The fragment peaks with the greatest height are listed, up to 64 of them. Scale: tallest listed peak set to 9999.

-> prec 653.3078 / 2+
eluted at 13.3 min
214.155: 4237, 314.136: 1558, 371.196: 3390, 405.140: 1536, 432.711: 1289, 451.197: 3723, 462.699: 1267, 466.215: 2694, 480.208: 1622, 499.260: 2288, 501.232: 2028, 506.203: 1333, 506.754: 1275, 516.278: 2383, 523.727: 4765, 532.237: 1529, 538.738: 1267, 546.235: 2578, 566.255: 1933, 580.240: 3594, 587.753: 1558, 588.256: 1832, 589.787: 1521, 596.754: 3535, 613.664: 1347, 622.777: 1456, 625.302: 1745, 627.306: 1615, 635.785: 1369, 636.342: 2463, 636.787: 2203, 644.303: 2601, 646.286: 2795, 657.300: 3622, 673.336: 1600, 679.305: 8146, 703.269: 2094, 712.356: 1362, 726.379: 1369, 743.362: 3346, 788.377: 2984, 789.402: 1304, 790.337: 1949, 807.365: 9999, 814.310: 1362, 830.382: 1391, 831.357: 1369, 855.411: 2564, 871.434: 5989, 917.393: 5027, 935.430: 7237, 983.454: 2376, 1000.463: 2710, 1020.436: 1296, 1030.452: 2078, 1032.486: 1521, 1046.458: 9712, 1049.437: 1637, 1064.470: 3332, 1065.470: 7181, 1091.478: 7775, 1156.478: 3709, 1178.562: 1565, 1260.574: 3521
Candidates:
* [Carbamidomethyl]-ALEQQVEEM[Oxidation]R - moderate
Measured neutral mass: 1304.601 Da
Fragment matches:
451.197,y(3)
580.240,y(4)
679.305,y(5)
807.365,y(6)
935.430,y(7)
1064.470,y(8)
371.196,b(3)
499.260,b(4)
627.306,b(5)
726.379,b(6)
855.411,b(7)
790.337,y(6)-NH3
1046.458,y(8)-H2O
523.727,y(8)-H2O++
214.155,a(2)
644.303,p-H2O++

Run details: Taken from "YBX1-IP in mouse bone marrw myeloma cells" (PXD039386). Source species: Mus musculus. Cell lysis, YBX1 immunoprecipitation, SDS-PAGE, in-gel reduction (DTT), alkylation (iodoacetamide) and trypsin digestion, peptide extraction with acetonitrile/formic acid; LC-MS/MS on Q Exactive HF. Experimental condition: material: bone marrow myeloma cells; treatment: immunoprecipitation with anti-YBX1 antibody; extract: YBX1 immunoprecipitate, in-gel trypsin digest. Protease for the digest: trypsin. The measurements used Q Exactive HF as the mass spectrometer and CID for fragmentation.